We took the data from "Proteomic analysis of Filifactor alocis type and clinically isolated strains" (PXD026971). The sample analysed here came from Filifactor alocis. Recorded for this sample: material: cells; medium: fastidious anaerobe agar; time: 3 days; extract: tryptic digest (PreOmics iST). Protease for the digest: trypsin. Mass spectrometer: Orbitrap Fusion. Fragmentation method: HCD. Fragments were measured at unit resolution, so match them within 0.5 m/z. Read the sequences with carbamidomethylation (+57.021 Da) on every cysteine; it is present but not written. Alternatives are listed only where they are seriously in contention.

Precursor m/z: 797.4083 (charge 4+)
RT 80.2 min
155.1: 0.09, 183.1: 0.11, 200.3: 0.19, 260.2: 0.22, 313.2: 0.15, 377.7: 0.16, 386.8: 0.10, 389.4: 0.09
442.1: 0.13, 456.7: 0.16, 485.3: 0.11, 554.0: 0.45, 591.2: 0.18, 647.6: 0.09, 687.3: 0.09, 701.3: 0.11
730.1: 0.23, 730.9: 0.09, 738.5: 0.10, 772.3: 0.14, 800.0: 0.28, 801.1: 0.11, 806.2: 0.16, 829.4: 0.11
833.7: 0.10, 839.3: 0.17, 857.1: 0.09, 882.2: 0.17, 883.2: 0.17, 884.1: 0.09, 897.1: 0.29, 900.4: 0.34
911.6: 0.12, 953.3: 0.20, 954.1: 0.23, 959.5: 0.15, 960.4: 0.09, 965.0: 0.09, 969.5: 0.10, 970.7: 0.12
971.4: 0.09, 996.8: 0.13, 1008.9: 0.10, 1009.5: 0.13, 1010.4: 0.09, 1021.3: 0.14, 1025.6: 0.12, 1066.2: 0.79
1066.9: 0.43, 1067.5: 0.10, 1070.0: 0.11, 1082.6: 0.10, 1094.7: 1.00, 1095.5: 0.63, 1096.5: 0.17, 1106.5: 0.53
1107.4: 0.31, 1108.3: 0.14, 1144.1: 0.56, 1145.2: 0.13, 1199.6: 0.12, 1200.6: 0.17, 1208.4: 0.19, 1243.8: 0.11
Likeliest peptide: QAIDGDTAQVGPQIGEHLHLPAVTYAEDIK (near certain, 98%)
Mods: none
Formula: C140H220N38O47
Calculated monoisotopic mass: 3185.5993 Da
Mass error: +1.5 ppm
Explained intensity: 47%
Bonds covered: 14 of 29
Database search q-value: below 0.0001
Measured neutral mass: 3185.604 Da
Assigned peaks: 1094.7 = y20++ | 1066.2 = y19++ | 1144.1 = y21++ | 1106.5 = y10 | 554.0 = y10++ | 900.4 = b9 | 1107.4 = y10 iso1 | 897.1 = y16++ | 260.2 = y2 | 1208.4 = y22++ | 839.3 = y7 | 313.2 = b3 | 772.3 = b8 | 1009.5 = y9 | 996.8 = y28+++ | 1243.8 = y23++ | 701.3 = b7 | 485.3 = b5 | 738.5 = y6 | 1010.4 = y9 iso1